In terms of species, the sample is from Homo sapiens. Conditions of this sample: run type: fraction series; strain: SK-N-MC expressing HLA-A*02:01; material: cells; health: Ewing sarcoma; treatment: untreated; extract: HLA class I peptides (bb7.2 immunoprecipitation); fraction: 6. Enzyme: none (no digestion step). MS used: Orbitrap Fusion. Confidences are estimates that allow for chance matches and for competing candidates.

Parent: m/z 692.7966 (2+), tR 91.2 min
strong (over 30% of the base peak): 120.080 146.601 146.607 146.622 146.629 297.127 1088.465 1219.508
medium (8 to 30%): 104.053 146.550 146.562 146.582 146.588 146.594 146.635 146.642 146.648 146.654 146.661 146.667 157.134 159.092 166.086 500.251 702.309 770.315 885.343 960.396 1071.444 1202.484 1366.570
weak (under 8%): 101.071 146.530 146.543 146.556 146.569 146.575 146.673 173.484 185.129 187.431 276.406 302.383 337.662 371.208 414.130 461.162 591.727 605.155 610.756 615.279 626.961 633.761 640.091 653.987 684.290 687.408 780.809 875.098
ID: ALWEDSSNGQMF [0.99]
Modifications: none
Molecular formula: C60H85N15O21S
Calculated monoisotopic mass: 1383.5765 Da
Intensity explained: 47%
Bonds covered: 7 of 11
Fragment annotation: 166.086 is y1, 297.127 is y2, 770.315 is y7, 885.343 is y8, 185.129 is b2, 371.208 is b3, 500.251 is b4, 615.279 is b5, 702.309 is b6, 1088.465 is b10, 1219.508 is b11, 1071.444 is b10-NH3, 1202.484 is b11-NH3, 157.134 is a2, 101.071 is Q immonium, 104.053 is M immonium, 120.080 is F immonium, 159.092 is W immonium